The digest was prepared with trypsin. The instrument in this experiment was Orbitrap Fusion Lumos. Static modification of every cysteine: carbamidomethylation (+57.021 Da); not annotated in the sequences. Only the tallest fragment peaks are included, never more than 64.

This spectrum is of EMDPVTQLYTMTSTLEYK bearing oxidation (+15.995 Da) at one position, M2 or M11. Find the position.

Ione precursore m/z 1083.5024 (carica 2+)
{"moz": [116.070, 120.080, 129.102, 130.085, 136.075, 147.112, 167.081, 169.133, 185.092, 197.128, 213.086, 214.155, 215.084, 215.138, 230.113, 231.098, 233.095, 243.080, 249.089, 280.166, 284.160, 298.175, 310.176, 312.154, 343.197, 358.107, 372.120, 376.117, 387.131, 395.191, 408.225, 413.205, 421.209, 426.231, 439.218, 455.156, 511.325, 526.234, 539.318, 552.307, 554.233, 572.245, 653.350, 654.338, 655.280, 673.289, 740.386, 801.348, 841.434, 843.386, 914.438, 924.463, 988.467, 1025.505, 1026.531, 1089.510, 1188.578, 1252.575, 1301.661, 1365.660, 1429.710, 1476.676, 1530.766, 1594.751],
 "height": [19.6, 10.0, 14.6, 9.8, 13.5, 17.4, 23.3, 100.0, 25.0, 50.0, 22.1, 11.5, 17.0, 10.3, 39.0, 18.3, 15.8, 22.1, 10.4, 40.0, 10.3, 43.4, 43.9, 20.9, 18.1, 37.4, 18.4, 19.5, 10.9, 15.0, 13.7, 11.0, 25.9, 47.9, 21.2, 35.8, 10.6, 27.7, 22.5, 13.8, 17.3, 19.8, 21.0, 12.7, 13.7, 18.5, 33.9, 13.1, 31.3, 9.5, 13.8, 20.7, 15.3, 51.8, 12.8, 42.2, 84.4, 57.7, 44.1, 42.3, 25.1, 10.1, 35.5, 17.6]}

M11 bears the modification, and the peptide is EMDPVTQLYTM[+15.9949]TSTLEYK. A modification at M11 accounts for y9 at 1089.510, y10 at 1252.575 and y11 at 1365.660, whereas one at M2 does not.

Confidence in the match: near certain, 99%
Fragment matches: 1188.578 y10-CH4SO; 1252.575 y10; 1301.661 y11-CH4SO; 310.176 y2; 298.175 int PVT; 1365.660 y11; 1089.510 y9; 280.166 int PVT-H2O; 358.107 b3-H2O; 455.156 b4-H2O; 1530.766 y13-CH4SO; 740.386 y6; 841.434 y7; 421.209 y3-H2O; 539.318 int PVTQL; 243.080 b2-H2O; 439.218 y3; 653.350 y5; 312.154 int DPV; 924.463 y8-CH4SO; 572.245 b5; 376.117 b3; 673.289 b6; 343.197 int TQL; 1594.751 y13; 147.112 y1; 554.233 b5-H2O; 233.095 a2; 988.467 y8; 129.102 y1-H2O; 914.438 b8; 552.307 y4; 655.280 b6-H2O; 136.075 immonium Y; 801.348 b7; 413.205 int DPVT; 1476.676 y12-NH3; 130.085 y1-NH3